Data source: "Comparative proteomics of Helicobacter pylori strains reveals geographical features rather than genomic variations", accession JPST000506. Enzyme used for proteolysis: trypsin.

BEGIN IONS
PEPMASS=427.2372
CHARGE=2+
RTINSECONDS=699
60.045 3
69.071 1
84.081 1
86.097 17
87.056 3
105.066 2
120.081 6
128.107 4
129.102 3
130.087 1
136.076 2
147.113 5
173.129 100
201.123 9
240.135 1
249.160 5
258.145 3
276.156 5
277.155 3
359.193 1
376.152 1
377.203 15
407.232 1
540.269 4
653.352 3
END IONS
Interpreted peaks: 147.11 is y1+ +K, 276.16 is y2+ +E, 377.20 is y3+ +T, 540.27 is y4+ +Y, 653.35 is y5+ +L, 201.12 is b2+ +SI, 129.10 is y1-H2O+, 130.09 is y1-NH3+, 258.15 is y2-H2O+, 359.19 is y3-H2O+, 60.05 is a1+, 173.13 is a2+, 249.16 is int LY-CO, 277.16 is int LY, 84.08 is immonium K-NH3, 86.10 is immonium L/I, 136.08 is immonium Y
Sequence: SILYTEK
How sure: 0.99
Close rivals: none close
Precursor error: +0.7 ppm; Cleavages seen: 5 of 6; Neutral mass: 852.460 Da